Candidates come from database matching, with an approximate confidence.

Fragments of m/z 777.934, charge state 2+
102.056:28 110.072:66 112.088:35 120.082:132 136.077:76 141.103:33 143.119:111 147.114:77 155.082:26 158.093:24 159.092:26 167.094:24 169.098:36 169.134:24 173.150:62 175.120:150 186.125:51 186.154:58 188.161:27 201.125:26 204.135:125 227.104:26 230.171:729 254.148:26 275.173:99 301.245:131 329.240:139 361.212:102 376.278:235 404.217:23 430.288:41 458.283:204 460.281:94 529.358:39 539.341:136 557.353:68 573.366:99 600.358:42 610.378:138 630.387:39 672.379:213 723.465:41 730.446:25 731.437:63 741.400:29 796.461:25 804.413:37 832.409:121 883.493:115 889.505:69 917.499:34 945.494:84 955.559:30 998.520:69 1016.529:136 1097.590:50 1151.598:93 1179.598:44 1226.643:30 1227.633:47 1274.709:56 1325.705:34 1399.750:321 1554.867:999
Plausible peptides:
- (+229.16)-VEVDC(+57.02)IAYK(+229.16)	99%
Calculated monoisotopic mass: 1553.8529 Da | Matched intensity: 63% | Bond coverage: 8 of 8 | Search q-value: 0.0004 | Measured neutral mass: 1553.853 Da | Residues the ladder does not order: none
Peak annotations: 376.278 = y1 | 539.341 = y2 | 610.378 = y3 | 723.465 = y4 | 883.493 = y5 | 998.520 = y6 | 1097.590 = y7 | 1226.643 = y8 | 329.240 = b1 | 458.283 = b2 | 557.353 = b3 | 672.379 = b4 | 832.409 = b5 | 945.494 = b6 | 1016.529 = b7 | 1179.598 = b8 | 301.245 = a1 | 430.288 = a2 | 529.358 = a3 | 804.413 = a5 | 917.499 = a6 | 1151.598 = a8 | 1554.867 = prec | 102.056 = imm. E | 136.077 = imm. Y | 230.171 = whole tag

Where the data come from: Sample: Cupriavidus necator H16. Conditions of this sample: strain: H16; material: cells. Protease for the digest: trypsin. Instrument = Q Exactive. Fragment peaks have been charge-reduced to 1+ wherever their charge could be determined.